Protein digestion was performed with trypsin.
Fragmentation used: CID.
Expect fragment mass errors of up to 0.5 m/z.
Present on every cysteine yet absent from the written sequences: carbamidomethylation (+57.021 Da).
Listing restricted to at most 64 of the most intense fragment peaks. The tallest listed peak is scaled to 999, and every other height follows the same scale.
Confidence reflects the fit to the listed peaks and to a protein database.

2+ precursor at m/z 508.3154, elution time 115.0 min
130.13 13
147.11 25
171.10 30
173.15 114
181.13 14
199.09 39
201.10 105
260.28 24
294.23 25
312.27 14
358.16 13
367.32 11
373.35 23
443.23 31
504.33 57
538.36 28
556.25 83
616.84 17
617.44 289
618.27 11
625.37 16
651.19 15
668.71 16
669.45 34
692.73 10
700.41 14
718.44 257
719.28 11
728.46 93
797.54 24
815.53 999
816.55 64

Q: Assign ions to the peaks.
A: y1 at 147.11; a2 at 173.15; b2 at 201.10; y2 at 260.28; y3 at 373.35; y4 at 504.33; y5 at 617.44; y5 isotope at 618.27; b6-H2O at 625.37; y6 at 718.44; y6 isotope at 719.28; a7 at 728.46; y7-H2O at 797.54; y7 at 815.53; y7 isotope at 816.55

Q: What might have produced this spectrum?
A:
  SIPTLMIIK, probability 99%

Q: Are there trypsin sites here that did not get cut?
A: Missed cleavages: none.

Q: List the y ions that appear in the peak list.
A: y1, y2, y3, y4, y5, y6 and y7.

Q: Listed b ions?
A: b2.